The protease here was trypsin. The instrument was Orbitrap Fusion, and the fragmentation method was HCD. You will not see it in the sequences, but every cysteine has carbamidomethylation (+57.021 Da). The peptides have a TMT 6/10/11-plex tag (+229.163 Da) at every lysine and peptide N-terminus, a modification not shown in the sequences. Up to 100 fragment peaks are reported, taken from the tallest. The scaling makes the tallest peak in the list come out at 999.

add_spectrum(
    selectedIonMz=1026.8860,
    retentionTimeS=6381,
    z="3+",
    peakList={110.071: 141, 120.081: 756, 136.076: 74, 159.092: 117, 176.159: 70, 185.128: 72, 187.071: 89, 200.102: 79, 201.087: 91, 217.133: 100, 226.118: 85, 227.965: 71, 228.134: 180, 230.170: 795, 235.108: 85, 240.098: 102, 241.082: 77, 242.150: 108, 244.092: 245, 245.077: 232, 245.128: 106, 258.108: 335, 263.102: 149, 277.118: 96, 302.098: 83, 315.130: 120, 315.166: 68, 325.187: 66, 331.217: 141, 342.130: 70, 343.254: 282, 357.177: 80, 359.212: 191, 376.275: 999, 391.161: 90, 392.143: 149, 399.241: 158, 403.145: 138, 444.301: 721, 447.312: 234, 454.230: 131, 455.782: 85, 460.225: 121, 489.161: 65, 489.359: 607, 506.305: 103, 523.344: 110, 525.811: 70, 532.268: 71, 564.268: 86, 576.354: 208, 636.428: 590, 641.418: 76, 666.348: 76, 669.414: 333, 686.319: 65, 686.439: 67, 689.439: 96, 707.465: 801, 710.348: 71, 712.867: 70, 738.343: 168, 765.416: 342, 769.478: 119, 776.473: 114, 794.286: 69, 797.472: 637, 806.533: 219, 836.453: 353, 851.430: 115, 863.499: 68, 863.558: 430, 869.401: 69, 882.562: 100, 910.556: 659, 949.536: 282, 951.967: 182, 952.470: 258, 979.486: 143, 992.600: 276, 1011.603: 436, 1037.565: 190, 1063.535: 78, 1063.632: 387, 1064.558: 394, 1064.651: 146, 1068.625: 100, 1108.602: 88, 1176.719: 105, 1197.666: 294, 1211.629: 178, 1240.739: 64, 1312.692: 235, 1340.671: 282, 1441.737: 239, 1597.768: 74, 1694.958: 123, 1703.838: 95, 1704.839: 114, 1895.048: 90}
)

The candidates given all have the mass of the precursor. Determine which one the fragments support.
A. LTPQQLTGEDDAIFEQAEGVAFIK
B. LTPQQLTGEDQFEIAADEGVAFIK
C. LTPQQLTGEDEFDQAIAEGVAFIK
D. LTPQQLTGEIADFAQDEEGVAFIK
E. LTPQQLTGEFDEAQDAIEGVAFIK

Select C (LTPQQLTGEDEFDQAIAEGVAFIK).

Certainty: firm
Matched peaks: y1 (376.275), y2 (489.359), y3 (636.428), y4 (707.465), y5 (806.533), y6 (863.558), y7 (992.600), y8 (1063.632), y9 (1176.719), b1 (343.254), b2 (444.301), b4 (669.414), b5 (797.472), b6 (910.556), b7 (1011.603), b8 (1068.625), b9 (1197.666), b10 (1312.692), b11 (1441.737), b13 (1703.838), b3-H2O (523.344), a4 (641.418), a5 (769.478), a6 (882.562), int(AI) (185.128), int(GE) (187.071), int(QA) (200.102), int(AE) (201.087), int(PQ) (226.118), int(GVA) (228.134), int(FD-CO) (235.108), int(AEG-H2O) (240.098), int(QL) (242.150), int(DQ) (244.092), int(ED) (245.077), int(AEG) (258.108), int(FD) (263.102), int(EF) (277.118), int(GED) (302.098), int(DQA) (315.130), int(AEGV) (357.177), int(FDQ) (391.161), int(DEF) (392.143), int(TGED) (403.145), Imm-F (120.081), intact tag (230.170), b13 M+1 (1704.839)